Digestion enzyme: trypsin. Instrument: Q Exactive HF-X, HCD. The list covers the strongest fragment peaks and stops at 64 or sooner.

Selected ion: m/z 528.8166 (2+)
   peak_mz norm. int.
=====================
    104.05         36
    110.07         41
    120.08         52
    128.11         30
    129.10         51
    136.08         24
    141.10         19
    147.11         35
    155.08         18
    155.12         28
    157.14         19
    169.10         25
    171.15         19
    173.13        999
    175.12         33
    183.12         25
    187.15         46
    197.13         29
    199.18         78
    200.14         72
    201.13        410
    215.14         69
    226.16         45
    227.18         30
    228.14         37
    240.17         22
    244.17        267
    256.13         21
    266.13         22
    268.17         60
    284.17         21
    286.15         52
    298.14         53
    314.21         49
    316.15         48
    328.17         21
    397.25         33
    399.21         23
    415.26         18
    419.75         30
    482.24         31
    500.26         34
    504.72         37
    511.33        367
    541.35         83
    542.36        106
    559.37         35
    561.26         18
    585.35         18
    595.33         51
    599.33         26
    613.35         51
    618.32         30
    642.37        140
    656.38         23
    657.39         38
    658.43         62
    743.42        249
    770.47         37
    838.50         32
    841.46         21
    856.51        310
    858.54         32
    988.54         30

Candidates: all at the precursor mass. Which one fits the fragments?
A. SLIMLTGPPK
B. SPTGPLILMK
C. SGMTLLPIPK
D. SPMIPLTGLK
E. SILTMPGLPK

E, i.e. SILTMPGLPK. Counting the matched b and y ions gives 6 for A, 2 for B, 2 for C, 1 for D and 9 for E.

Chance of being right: 0.99
Ion assignments: 173.13 [a2], 201.13 [b2], 511.33 [y5], 856.51 [y8], 244.17 [y2], 743.42 [y7], 642.37 [y6], 199.18 [internal IL-CO], 215.14 [internal LT], 268.17 [internal PGL], 129.10 [y1-H2O], 314.21 [b3], 187.15 [internal LT-CO], 226.16 [y2-H2O], 104.05 [immonium M], 147.11 [y1], 397.25 [b4-H2O], 838.50 [y8-H2O], 227.18 [internal IL], 419.75 [y8-H2O++], 197.13 [internal LT-H2O], 183.12 [b2-H2O], 399.21 [internal MPGL], 155.08 [internal PG], 415.26 [b4]